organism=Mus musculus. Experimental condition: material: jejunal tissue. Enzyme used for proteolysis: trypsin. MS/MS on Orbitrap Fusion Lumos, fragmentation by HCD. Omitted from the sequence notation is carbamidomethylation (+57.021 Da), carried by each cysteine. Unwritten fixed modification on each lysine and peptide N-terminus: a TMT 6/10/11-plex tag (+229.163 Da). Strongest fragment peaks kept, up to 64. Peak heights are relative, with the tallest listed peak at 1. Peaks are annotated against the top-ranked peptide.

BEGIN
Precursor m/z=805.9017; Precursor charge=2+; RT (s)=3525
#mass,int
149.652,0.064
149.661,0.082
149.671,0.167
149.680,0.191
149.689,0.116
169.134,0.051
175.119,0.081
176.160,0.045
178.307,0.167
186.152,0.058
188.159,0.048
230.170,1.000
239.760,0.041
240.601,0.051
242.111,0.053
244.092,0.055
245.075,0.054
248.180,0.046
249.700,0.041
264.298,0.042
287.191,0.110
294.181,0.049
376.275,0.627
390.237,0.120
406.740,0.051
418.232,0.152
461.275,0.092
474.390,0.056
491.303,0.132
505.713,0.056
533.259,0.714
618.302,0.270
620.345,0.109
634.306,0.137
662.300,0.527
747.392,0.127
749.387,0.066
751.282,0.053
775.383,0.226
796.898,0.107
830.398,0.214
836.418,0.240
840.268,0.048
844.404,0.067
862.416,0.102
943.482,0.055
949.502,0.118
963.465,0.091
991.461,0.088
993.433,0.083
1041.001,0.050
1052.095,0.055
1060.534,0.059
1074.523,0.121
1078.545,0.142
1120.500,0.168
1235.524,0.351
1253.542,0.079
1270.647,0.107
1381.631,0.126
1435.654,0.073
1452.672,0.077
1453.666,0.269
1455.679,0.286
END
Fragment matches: 376.275 is y1 +K, 491.303 is y2 +D, 620.345 is y3 +E, 749.387 is y4 +E, 836.418 is y5 +S, 949.502 is y6 +L, 1078.545 is y7 +E, 287.191 is b1 +G, 418.232 is b2 +M, 533.259 is b3 +D, 662.300 is b4 +E, 775.383 is b5 +L, 862.416 is b6 +S, 991.461 is b7 +E, 1120.500 is b8 +E, 1235.524 is b9 +D, 1060.534 is y7-H2O, 844.404 is b6-H2O, 390.237 is a2, 634.306 is a4, 747.392 is a5, 963.465 is a7, 796.898 is precursor-H2O^2, 245.075 is internal DE, 230.170 is cleaved tag
Candidates:
1) GMDELSEEDK - 0.99
Modified residues: only the fixed ones
Calculated mass: 1609.7911 Da
Precursor error: -1.4 ppm
Matched intensity: 61%
From protein: ATP synthase F(1) complex catalytic subunit beta, mitochondrial (Atp5f1b, P56480)
Protein positions: 442-451
Organism: Mus musculus
Precursor neutral mass: 1609.789 Da
Cleavage: one end was not made by the enzyme
Stretches of unproven order: none